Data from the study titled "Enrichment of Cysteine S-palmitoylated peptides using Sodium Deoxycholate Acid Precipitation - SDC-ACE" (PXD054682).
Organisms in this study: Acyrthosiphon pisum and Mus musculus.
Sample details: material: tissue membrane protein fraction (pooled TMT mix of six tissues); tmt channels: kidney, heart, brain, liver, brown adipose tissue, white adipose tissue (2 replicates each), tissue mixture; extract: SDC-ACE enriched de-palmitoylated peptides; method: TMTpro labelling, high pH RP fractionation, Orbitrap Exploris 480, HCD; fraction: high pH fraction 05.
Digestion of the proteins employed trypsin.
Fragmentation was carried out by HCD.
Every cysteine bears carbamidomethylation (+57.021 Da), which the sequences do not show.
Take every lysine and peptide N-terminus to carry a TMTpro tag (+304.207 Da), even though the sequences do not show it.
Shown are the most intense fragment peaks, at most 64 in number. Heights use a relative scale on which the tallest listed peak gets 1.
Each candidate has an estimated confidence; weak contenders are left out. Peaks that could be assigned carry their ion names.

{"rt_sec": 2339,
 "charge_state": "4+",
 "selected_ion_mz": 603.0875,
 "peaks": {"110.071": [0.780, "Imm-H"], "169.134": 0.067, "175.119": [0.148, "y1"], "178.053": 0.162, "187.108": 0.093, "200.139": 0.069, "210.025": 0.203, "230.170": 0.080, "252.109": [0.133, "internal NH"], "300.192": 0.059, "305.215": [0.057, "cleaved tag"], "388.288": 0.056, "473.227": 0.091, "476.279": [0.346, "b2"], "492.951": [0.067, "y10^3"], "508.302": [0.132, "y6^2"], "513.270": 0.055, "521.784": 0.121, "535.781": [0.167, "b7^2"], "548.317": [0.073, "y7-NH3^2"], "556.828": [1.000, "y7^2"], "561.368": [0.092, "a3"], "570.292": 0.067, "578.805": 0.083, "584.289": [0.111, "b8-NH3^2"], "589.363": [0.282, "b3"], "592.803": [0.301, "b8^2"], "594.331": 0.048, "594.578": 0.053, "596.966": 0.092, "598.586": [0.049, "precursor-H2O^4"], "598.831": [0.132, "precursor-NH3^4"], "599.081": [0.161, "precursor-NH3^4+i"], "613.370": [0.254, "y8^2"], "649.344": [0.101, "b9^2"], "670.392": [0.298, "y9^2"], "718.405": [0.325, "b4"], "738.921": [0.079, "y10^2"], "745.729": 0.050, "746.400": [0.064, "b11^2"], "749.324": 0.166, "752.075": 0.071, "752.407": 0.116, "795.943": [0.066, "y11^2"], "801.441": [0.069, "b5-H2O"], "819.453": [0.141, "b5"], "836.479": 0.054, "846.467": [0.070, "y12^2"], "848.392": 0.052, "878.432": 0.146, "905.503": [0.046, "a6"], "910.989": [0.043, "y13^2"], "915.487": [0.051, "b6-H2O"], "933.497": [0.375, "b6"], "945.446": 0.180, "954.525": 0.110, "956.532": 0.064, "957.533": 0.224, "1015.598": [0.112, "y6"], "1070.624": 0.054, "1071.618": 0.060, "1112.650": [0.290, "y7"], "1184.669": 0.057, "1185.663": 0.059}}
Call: GNIETNHNLPPSHKSR
Match probability: 99%
Mods: only the fixed ones | Explained intensity: 69% | From protein: Isocitrate dehydrogenase [NAD] subunit gamma 1, mitochondrial (Idh3g, P70404) | Taxon: Mus musculus | Observed mass: 2408.321 Da | Order taken from the database: G1-N2, S12-S15